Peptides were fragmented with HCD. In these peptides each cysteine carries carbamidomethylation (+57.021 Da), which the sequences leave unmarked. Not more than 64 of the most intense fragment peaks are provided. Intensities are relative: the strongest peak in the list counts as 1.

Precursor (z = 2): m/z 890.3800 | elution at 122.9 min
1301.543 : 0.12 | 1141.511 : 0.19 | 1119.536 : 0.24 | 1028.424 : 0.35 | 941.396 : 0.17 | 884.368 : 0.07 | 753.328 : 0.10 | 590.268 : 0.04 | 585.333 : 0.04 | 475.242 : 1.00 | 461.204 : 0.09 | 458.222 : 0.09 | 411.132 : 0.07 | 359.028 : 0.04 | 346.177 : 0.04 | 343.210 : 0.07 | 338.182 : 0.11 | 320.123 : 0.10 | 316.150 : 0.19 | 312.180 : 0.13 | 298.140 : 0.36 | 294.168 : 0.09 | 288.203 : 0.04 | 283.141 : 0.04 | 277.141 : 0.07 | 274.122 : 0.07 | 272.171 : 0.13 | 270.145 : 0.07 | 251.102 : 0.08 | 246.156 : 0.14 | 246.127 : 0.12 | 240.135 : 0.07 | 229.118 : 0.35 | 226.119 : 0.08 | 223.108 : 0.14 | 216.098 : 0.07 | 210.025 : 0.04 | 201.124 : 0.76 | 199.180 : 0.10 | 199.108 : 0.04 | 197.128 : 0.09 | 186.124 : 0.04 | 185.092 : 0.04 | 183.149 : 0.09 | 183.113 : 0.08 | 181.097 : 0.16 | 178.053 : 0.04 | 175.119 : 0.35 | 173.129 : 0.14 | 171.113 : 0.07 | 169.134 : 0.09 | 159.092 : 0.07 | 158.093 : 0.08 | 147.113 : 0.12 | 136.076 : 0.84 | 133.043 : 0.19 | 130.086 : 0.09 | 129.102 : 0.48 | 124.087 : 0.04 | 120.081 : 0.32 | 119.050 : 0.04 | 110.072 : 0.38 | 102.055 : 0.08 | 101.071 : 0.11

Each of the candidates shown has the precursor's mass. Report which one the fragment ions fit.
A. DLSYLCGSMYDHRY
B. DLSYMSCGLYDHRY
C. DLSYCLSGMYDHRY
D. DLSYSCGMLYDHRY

C

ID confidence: confident
Interpreted peaks:
110.072 → imm H
133.043 → imm C(cam)
136.076 → imm Y
201.124 → a(2)
223.108 → internal SY-CO
229.118 → b(2)
246.127 → internal CL-CO
251.102 → internal SY
274.122 → internal CL
294.168 → internal HR
298.140 → b(3)-H2O
316.150 → b(3)
338.182 → y(2)
411.132 → internal SYC
461.204 → b(4)-H2O
475.242 → y(3)
590.268 → y(4)
753.328 → y(5)
884.368 → y(6)
941.396 → y(7)
1028.424 → y(8)
1141.511 → y(9)
1301.543 → y(10)